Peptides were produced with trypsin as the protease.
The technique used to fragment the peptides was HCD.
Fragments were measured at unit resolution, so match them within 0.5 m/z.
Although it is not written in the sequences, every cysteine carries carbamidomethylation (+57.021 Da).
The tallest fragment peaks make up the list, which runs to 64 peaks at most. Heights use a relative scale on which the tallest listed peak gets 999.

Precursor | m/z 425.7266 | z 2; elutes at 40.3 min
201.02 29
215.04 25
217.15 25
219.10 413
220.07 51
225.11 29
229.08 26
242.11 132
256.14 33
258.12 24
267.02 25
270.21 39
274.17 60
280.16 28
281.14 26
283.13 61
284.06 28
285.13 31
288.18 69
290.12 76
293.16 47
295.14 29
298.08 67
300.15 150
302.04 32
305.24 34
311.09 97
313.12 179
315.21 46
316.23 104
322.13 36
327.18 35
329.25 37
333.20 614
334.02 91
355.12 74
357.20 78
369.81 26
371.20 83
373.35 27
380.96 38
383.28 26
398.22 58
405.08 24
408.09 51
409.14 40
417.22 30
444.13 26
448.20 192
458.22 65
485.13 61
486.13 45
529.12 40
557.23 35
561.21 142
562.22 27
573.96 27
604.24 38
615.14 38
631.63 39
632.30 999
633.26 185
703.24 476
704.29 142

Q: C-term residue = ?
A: K = lysine.

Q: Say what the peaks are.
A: 333.20 is y2+; 448.20 is y3+; 561.21 is y4+; 632.30 is y5+; 703.24 is y6+; 219.10 is b2+; 290.12 is b3+; 316.23 is y2-NH3+; 201.02 is b2-H2O+; 562.22 is y4+ isotope; 633.26 is y5+ isotope

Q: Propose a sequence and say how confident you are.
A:
1. FAALDWK	high

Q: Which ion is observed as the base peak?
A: Ion y5+ is the peak at m/z 632.30: the last 5 residues (ALDWK), charge 1+.

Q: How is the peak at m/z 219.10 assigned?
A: The ion at m/z 219.10 is b2+, corresponding to the first 2 residues (FA), charge 1+.